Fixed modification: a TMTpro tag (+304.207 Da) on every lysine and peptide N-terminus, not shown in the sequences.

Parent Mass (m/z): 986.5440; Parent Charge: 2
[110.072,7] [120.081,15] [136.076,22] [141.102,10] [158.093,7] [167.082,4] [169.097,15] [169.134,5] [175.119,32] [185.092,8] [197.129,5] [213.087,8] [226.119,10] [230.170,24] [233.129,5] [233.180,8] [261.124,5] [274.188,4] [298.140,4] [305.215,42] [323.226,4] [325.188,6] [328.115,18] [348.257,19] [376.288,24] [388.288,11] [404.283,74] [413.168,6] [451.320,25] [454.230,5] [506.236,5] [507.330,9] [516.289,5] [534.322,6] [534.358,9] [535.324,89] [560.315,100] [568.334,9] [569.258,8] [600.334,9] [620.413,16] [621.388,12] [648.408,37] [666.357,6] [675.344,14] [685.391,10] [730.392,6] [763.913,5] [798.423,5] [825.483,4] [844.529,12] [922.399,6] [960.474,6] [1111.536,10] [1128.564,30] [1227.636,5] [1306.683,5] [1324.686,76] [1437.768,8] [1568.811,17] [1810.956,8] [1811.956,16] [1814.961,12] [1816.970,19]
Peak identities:
175.119  y1+
274.188  y2+
560.315  y5+
675.344  y6+
960.474  y9+
1128.564  y11+
1227.636  y12+
1324.686  y13+
1437.768  y14+
1568.811  y15+
404.283  b1+
535.324  b2+
648.408  b3+
844.529  b5+
158.093  y1-NH3+
1111.536  y11-NH3+
1306.683  y13-H2O+
376.288  a1+
507.330  a2+
620.413  a3+
141.102  int PA-CO
169.097  int PA
169.134  int PV-CO
197.129  int PV
226.119  int PAG
325.188  int VPAG
454.230  int PAGVE
569.258  int PAGVED
305.215  intact tag
Proposed sequence: VMIPVPAGVEDGQTVR, probability 0.99
Elemental formula: C80[13C]7H147N21[15N]2O26S; Precursor error: -2.5 ppm; Intensity explained: 66%; Backbone bonds with an ion: 10 of 15; From protein: DnaJ homolog subfamily A member 3, mitochondrial (DNAJA3, Q96EY1); Location: 304-319; Precursor neutral mass: 1971.073 Da; Stretches of unproven order: P6-A7, G8-E10, G12-T14

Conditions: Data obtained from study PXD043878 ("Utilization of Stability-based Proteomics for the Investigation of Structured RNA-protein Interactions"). The origin of the sample is Homo sapiens. Sample conditions: strain: LNCaP; material: nuclear lysate. Enzyme used for proteolysis: trypsin. MS/MS on Orbitrap Exploris 480, fragmentation by HCD.